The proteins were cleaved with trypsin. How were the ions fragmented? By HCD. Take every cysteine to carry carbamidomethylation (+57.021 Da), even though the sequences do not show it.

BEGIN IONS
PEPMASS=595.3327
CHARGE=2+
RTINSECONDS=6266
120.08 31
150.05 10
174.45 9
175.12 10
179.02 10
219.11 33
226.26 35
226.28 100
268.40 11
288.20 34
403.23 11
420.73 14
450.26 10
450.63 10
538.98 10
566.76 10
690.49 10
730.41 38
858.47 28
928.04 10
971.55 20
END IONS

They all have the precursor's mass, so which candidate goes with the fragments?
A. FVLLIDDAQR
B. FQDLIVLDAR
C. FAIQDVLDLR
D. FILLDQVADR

Choice C (FAIQDVLDLR). A count of matched b and y ions gives 1 for A, 1 for B, 7 for C and 2 for D.

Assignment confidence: near certain, 99%
Fragment matches:
* 120.08 = imm F
* 175.12 = y1
* 219.11 = b2
* 288.20 = y2
* 403.23 = y3
* 420.73 = y7-18^2
* 730.41 = y6
* 858.47 = y7
* 971.55 = y8